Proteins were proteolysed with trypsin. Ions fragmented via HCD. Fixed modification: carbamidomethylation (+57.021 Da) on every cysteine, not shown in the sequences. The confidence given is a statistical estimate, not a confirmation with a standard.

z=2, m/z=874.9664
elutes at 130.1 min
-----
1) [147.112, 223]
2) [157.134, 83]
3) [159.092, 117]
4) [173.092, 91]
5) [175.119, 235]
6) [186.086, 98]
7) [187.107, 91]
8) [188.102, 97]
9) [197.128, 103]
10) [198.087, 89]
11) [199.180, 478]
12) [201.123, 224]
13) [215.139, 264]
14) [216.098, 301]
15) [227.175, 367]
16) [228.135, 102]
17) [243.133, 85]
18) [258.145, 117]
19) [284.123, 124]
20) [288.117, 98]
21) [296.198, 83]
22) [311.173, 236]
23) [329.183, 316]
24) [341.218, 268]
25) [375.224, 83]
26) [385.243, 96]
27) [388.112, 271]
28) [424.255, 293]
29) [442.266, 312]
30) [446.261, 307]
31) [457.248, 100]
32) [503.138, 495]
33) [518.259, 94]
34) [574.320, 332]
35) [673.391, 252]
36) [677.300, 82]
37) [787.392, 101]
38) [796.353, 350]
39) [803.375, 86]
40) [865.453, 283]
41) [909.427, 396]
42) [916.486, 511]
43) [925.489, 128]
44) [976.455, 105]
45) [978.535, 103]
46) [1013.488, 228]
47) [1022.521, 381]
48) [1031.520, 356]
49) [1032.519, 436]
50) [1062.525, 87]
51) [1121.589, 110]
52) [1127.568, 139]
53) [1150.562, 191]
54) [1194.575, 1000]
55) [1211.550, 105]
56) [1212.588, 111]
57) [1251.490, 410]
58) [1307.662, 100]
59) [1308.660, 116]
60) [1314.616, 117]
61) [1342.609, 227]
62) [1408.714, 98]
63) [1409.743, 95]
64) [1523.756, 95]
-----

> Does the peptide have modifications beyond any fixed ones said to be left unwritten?
No modifications to list.

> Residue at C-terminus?
The residue is lysine (K).

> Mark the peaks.
147.112: y1, 159.092: imm. W, 188.102: NT-CO internal, 197.128: TL-H2O internal, 198.087: NT-H2O internal, 199.180: a2, 215.139: TL internal, 216.098: NT internal, 227.175: b2, 228.135: LN internal, 258.145: y2-H2O, 311.173: LNT-H2O internal, 329.183: LNT internal, 341.218: b3, 375.224: y3, 424.255: b4-H2O, 442.266: b4, 446.261: y4, 574.320: y5, 673.391: y6, 916.486: y8, 1031.520: y9, 1032.519: y9 isotope, 1194.575: y10, 1307.662: y11, 1308.660: y11 isotope, 1408.714: y12

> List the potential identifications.
LLNTLYDGWVQAVEK
Posterior probability: 99%
Close rivals: none

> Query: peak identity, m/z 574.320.
Assignment for m/z 574.320: y5, i.e. the last 5 residues (QAVEK), charge 1+.

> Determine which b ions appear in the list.
b2, b3 and b4.

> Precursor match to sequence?
Error +2.1 ppm vs. calculated m/z 874.9645.